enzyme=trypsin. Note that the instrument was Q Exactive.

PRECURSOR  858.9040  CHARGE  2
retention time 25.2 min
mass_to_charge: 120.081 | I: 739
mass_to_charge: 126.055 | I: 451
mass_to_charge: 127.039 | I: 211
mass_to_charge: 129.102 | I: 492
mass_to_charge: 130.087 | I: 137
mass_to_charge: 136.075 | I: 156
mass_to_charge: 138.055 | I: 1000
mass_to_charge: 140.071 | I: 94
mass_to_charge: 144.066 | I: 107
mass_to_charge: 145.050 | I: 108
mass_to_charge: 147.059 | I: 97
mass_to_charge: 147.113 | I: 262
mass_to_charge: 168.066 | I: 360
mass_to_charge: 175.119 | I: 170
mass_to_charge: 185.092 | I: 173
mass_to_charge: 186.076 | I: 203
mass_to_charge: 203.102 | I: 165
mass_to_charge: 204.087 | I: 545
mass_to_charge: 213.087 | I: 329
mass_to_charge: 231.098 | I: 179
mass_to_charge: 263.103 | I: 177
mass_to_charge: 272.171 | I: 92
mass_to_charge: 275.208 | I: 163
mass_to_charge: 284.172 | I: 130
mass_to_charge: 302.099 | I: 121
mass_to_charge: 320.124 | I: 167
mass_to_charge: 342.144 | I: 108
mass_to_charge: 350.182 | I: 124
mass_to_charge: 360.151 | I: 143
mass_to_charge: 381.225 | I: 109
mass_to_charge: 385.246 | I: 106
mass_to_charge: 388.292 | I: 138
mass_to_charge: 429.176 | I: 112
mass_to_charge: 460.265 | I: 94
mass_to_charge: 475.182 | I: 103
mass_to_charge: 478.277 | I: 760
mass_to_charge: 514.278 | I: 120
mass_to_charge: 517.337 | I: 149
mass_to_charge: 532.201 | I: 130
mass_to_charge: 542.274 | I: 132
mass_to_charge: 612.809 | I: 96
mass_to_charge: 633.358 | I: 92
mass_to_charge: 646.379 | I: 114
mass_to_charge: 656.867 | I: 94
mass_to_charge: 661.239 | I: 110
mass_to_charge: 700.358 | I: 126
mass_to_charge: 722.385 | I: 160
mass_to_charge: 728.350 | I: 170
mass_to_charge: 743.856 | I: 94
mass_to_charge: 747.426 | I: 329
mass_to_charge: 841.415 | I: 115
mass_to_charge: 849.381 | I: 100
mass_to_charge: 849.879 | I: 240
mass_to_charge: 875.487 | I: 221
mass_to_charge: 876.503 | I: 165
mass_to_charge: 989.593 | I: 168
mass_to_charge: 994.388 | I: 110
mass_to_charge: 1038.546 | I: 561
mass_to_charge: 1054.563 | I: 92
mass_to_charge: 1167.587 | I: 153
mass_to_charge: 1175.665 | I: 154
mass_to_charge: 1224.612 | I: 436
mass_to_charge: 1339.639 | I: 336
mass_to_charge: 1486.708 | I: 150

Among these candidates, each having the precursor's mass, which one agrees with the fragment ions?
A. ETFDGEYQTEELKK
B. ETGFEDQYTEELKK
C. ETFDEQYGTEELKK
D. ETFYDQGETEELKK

Answer: A, ETFDGEYQTEELKK.

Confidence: 99%
Fragment ions: [(120.081, "immonium F"), (1038.546, "y8"), (129.102, "y1-H2O"), (1224.612, "y10"), (1339.639, "y11"), (747.426, "y6"), (213.087, "b2-H2O"), (147.113, "y1"), (875.487, "y7"), (231.098, "b2"), (320.124, "int FDG"), (203.102, "a2"), (275.208, "y2"), (136.075, "immonium Y"), (1167.587, "y9"), (1486.708, "y12"), (517.337, "y4"), (388.292, "y3"), (130.087, "y1-NH3"), (532.201, "b5-H2O"), (302.099, "int DGE"), (646.379, "y5"), (475.182, "b4-H2O"), (612.809, "y10²⁺"), (743.856, "y12²⁺")]
Looks chimeric with: YLQHWINVGKPPHK [z=2] - y2 284.172, y3 381.225, y4 478.277, b4 542.274, b5 728.350, y8 876.503, y9 989.593, y10 1175.665